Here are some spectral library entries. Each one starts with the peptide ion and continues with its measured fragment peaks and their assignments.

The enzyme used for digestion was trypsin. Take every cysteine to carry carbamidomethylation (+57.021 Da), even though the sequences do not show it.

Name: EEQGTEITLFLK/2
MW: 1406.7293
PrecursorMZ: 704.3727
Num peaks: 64
101.071 100 imm(Q)
102.055 36 a1+
120.081 28 imm(F)
129.066 23
129.102 36 y1-H2O+
130.065 17
130.086 34 y1-NH3+
132.081 13
136.076 30
147.113 75 y1+
159.079 4
159.091 35
167.082 6
170.060 5
186.087 5 int(QG)
186.128 18
187.072 4
187.087 16
195.076 19
213.087 30
213.138 6
215.139 17 int(IT)
219.149 6
231.097 47 a2+
233.165 6 int(LF-CO)
240.098 12 int(EQ-H2O)
241.082 62 b2-H2O+
241.106 5
241.133 42
258.108 17 int(EQ)
258.160 63
259.092 21 b2+
260.197 56 y2+
261.159 12 int(LF)
269.126 16
270.108 11
270.180 5
286.155 10
304.163 13
326.172 4
362.207 16 int(TLF)
369.140 43 b3-H2O+
381.141 18
407.265 44 y3+
426.160 5 b4-H2O+
509.200 11
520.350 23 y4+
621.397 50 y5+
638.241 11
713.458 5
734.480 34 y6+
744.384 5
845.505 5 y7-H2O+
852.372 4
863.372 5
863.521 30 y7+
876.515 5
947.563 12
964.572 16 y8+
1003.578 6 y9-H2O+
1021.590 49 y9+
1075.618 6
1132.621 17 y10-NH3+
1149.623 5
ID confidence: high, 99%

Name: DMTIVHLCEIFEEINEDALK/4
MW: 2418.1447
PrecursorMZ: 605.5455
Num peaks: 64
84.044 39 imm(E-H2O)
84.079 18
86.094 67 imm(L/I)
102.051 34
103.052 15
110.068 37 imm(H)
120.077 100
129.101 30 y1-H2O+
130.084 19
147.111 30 y1+
171.072 91
181.057 16
186.086 13
187.144 21
219.077 57 a2+
223.150 27
226.079 24
227.063 18
237.130 31
244.091 57
245.072 18
247.073 24 b2+
249.118 15
251.147 25
259.095 18
260.192 16 y2+
274.123 15
277.121 26
302.164 37
316.112 16 int(EDA)
330.114 27 b3-H2O+
331.230 27 y3+
342.094 28
348.120 19 b3+
348.136 18
350.213 27
359.114 31
359.132 15
403.160 15
411.181 15 int(HLC)
413.145 16
415.211 15
423.286 15
430.157 37 int(NEDA)
439.181 15
446.262 24 y4+
451.262 15
461.207 16 b4+
540.235 19
542.279 14
548.286 14
564.363 22
575.305 22 y5+
689.358 45 y6+
697.341 30 b6+
724.379 21
752.383 20
802.433 19 y7+
810.425 15 b7+
853.413 15 y14-NH3++
970.467 18 b8+
1071.508 15
1099.485 32 b9+
1099.526 25
ID confidence: high, 99%

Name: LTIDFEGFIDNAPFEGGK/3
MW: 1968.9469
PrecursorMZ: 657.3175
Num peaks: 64
86.098 23 imm(L/I)
120.083 25 imm(F)
120.090 17
133.087 15
136.080 25
201.124 17
215.138 17 b2+
216.129 14
217.087 16
217.132 22
227.177 13
229.115 17
235.120 17
244.132 15 y3-NH3+
245.128 16
261.152 23 y3+
272.126 16
339.200 16
372.171 21
374.169 21 int(PFE)
382.137 14
390.199 29 y4+
392.148 16
401.209 17
434.208 13
456.215 18
459.222 16
477.242 13
487.210 13
502.216 34
537.259 20 y5+
572.291 15
588.284 13
597.305 20
628.233 14
634.297 87
634.325 100 y6+
634.329 20
660.344 22
701.344 21 b6-H2O+
705.344 19 y7+
706.354 19
719.380 20
730.393 23
759.345 24
776.366 19 b7+
777.402 16
789.369 17
792.346 25
819.368 14
820.391 15
897.451 15
903.411 13
905.451 13 b8-H2O+
917.388 21 y9-NH3+
924.450 33
924.479 17
934.392 18
934.439 63 y9+
1037.544 15
1042.588 52
1047.491 17 y10+
1151.565 19 b10+
1630.783 13
ID confidence: high, 99%